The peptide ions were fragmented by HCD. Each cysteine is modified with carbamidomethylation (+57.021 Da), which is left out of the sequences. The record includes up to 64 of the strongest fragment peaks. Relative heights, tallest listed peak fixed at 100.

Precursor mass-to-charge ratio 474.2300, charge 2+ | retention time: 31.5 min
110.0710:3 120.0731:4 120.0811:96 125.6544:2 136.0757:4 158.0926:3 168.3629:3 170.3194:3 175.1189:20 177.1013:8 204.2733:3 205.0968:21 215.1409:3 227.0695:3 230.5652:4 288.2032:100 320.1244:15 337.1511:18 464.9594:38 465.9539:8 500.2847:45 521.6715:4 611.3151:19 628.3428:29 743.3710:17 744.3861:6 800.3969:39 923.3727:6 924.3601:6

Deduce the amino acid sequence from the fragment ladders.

Precursor m/z = 474.2300, charge = 2+, neutral mass = 946.445 Da.

y ladder, read from the C-terminal end, beginning with water plus a proton (19.018):
y1 175.1189: +156.1011 = R
y2 288.2032: +113.0843 = L/I
y4 500.2847: +212.0815 = a gap that could be D + P
y5 628.3428: +128.0581 = Q
y6 743.3710: +115.0282 = D
y7 800.3969: +57.0259 = G
Step from the final y ion to the whole peptide (MH+): 147.06 = F

Starting from a proton (1.007), the b series reads from the N-terminus:
b2 205.0968: +204.0895 = a gap that could be F + G
b3 320.1244: +115.0276 = D

Putting the steps together: FGDQ[gap 212.0815]LR. This is not a full sequence. Mass does not tell L from I, so L stands for either.

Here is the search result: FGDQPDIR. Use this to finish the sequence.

PD weighs 212.080, for the gap of 212.0815.
The peptide's calculated mass is 946.451 Da.

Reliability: strong, 90%
Peak assignments: 175.1189 = y1 | 288.2032 = y2 | 500.2847 = y4 | 628.3428 = y5 | 743.3710 = y6 | 800.3969 = y7 | 205.0968 = b2 | 320.1244 = b3 | 158.0926 = y1-NH3 | 611.3151 = y5-NH3 | 177.1013 = a2 | 120.0811 = immonium F